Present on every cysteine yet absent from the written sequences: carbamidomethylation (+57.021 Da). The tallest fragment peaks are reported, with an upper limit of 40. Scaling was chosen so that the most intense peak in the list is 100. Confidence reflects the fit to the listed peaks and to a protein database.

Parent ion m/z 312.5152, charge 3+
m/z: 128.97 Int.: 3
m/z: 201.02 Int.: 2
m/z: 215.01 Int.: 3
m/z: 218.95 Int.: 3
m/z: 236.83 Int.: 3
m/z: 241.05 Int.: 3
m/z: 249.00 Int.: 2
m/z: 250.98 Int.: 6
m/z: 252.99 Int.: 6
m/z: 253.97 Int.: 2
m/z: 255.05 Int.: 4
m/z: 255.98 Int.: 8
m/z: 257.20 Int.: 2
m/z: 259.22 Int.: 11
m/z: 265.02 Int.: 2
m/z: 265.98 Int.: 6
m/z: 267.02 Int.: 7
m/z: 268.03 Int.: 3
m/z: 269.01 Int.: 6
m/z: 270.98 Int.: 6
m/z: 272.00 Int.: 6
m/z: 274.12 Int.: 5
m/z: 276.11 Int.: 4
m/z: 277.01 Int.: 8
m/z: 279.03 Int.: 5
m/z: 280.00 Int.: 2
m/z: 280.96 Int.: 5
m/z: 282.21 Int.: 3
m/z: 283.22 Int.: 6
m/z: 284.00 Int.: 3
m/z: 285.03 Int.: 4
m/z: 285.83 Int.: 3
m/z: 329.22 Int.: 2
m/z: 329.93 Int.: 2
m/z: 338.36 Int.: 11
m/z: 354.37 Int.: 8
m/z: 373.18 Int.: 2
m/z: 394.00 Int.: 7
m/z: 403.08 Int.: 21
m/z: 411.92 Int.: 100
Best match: DRFKKEI (99%)
Theoretical neutral mass: 934.5236 Da
Intensity explained: 14%
Bonds covered: 3 of 6
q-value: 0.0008
From protein: Long-chain-fatty-acid--CoA ligase 1 (lcf1, O60135)
Taxon: Schizosaccharomyces pombe
Precursor neutral mass: 934.524 Da
Fragment assignments:
m/z: 128.97 Int.: 3 = unassigned
m/z: 201.02 Int.: 2 = unassigned
m/z: 215.01 Int.: 3 = unassigned
m/z: 218.95 Int.: 3 = unassigned
m/z: 236.83 Int.: 3 = unassigned
m/z: 241.05 Int.: 3 = unassigned
m/z: 249.00 Int.: 2 = unassigned
m/z: 250.98 Int.: 6 = unassigned
m/z: 252.99 Int.: 6 = unassigned
m/z: 253.97 Int.: 2 = unassigned
m/z: 255.05 Int.: 4 = unassigned
m/z: 255.98 Int.: 8 = unassigned
m/z: 257.20 Int.: 2 = unassigned
m/z: 259.22 Int.: 11 = y4^2
m/z: 265.02 Int.: 2 = unassigned
m/z: 265.98 Int.: 6 = unassigned
m/z: 267.02 Int.: 7 = unassigned
m/z: 268.03 Int.: 3 = unassigned
m/z: 269.01 Int.: 6 = unassigned
m/z: 270.98 Int.: 6 = unassigned
m/z: 272.00 Int.: 6 = unassigned
m/z: 274.12 Int.: 5 = unassigned
m/z: 276.11 Int.: 4 = unassigned
m/z: 277.01 Int.: 8 = unassigned
m/z: 279.03 Int.: 5 = unassigned
m/z: 280.00 Int.: 2 = unassigned
m/z: 280.96 Int.: 5 = unassigned
m/z: 282.21 Int.: 3 = unassigned
m/z: 283.22 Int.: 6 = unassigned
m/z: 284.00 Int.: 3 = unassigned
m/z: 285.03 Int.: 4 = unassigned
m/z: 285.83 Int.: 3 = unassigned
m/z: 329.22 Int.: 2 = unassigned
m/z: 329.93 Int.: 2 = unassigned
m/z: 338.36 Int.: 11 = b5^2
m/z: 354.37 Int.: 8 = unassigned
m/z: 373.18 Int.: 2 = unassigned
m/z: 394.00 Int.: 7 = unassigned
m/z: 403.08 Int.: 21 = b6^2
m/z: 411.92 Int.: 100 = unassigned

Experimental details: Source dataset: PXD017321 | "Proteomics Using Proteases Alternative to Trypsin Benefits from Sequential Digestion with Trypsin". Source organism: Schizosaccharomyces pombe OY26. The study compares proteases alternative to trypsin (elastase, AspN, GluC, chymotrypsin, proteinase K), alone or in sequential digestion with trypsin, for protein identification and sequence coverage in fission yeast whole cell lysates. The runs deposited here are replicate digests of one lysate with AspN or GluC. Experimental condition: strain: oy26; material: whole cell lysate; extract: in-gel digest with AspN. Proteolysis: Asp-N. The instrument was LTQ Orbitrap Elite, and the fragmentation method was CID. Fragments were measured at unit resolution, so match them within 0.5 m/z.